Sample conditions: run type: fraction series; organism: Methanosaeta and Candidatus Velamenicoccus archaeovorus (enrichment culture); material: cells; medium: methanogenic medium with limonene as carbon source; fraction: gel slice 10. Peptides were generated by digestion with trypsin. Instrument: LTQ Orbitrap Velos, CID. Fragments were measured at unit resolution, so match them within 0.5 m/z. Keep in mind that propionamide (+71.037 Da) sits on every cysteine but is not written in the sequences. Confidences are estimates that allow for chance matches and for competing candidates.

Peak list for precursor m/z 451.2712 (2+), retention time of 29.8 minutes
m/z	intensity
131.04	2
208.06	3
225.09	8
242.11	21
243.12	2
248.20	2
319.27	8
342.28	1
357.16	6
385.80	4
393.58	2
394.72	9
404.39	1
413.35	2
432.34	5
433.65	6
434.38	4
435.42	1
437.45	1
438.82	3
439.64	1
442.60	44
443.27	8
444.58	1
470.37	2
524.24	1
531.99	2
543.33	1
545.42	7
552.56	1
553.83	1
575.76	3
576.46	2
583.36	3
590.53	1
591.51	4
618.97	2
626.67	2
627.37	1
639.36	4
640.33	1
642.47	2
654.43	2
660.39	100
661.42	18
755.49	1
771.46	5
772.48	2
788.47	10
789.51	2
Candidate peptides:
1. LQDLIATK [99%]
Elemental formula: C40H72N10O13; Monoisotopic mass: 900.5280 Da; Precursor mass error: -0.2 ppm; Explained intensity: 79%; Cleavages seen: 6 of 7; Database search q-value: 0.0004
What each peak is: 225.09: b2-NH3; 242.11: b2; 248.20: y2; 319.27: y3; 357.16: b3; 385.80: y7-H2O 2+; 394.72: y7 2+; 432.34: y4; 442.60: precursor-H2O 2+; 470.37: b4; 545.42: y5; 583.36: b5; 660.39: y6; 661.42: y6 iso1; 771.46: y7-NH3; 772.48: y7-NH3 iso1; 788.47: y7; 789.51: y7 iso1